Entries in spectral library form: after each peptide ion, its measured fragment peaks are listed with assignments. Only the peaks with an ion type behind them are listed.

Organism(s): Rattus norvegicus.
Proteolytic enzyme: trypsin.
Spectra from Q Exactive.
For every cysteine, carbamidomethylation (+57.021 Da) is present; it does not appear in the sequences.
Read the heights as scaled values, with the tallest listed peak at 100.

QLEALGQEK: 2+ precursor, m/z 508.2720
84.045 47 immonium E-H2O
86.097 41 immonium L/I
101.071 20 a1
102.055 59 immonium E
129.102 28 y1-H2O
130.086 10 y1-NH3
147.113 24 y1
186.087 11 GQ internal
201.087 15 EA internal
214.155 54 a2
224.139 24 b2-H2O
225.123 39 b2-NH3
242.150 11 b2
258.145 19 y2-H2O
276.156 23 y2
299.171 7 LGQ internal
353.182 13 b3-H2O
354.165 51 b3-NH3
371.194 5 b3
404.213 7 y3
424.219 12 b4-H2O
425.203 19 b4-NH3
461.235 100 y4
537.303 12 b5-H2O
574.320 46 y5
594.322 6 b6-H2O
645.356 71 y6
722.382 11 b7-H2O
756.385 22 y7-H2O
774.398 69 y7
887.481 10 y8
Certainty: 0.90

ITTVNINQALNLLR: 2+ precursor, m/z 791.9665
173.129 13 TV-CO internal
175.119 16 y1
187.144 9 a2
197.128 17 b2-H2O
200.138 6 NI-CO internal
201.123 11 TV internal
214.118 6 VN internal
215.139 14 b2
228.134 9 NI internal
288.202 8 y2
298.176 43 b3-H2O
315.167 14 TVN internal
416.215 5 TTVN internal
512.273 5 b5-NH3
515.332 11 y4
529.298 6 b5
628.414 16 y5
699.449 22 y6
827.509 23 y7
924.528 10 y8-NH3
941.550 99 y8
1054.634 42 y9
1151.643 8 y10-NH3
1168.680 100 y10
1267.746 20 y11
1368.794 20 y12
Certainty: 0.99